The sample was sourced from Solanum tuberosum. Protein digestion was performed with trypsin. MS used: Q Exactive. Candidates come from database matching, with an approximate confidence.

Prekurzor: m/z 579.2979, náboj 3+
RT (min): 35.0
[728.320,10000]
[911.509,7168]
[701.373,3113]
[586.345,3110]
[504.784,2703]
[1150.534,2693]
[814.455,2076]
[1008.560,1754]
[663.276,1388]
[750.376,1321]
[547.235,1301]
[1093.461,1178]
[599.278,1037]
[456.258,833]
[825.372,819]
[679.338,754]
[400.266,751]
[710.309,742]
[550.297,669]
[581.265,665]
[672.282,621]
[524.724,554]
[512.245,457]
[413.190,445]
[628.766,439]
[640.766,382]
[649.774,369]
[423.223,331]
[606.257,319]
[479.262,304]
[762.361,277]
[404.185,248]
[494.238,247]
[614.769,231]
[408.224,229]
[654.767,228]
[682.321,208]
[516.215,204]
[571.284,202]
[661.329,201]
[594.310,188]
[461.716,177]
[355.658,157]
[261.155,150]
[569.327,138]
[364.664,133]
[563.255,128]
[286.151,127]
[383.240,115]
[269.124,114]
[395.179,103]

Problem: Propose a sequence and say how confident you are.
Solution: ERPESEPPLDWPKR - 99%

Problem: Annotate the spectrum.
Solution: 269.124: b2-NH3, 286.151: b2, 355.658: b6-H2O++, 364.664: b6++, 383.240: y3-NH3, 400.266: y3, 404.185: b7-H2O++, 413.190: b7++, 423.223: internal PPLD, 456.258: y7++, 461.716: b8++, 494.238: b4-H2O, 504.784: y8++, 512.245: b4, 571.284: a5, 581.265: b5-H2O, 586.345: y4, 599.278: b5, 701.373: y5, 710.309: b6-H2O, 728.320: b6, 814.455: y6, 825.372: b7, 911.509: y7, 1008.560: y8, 1150.534: b10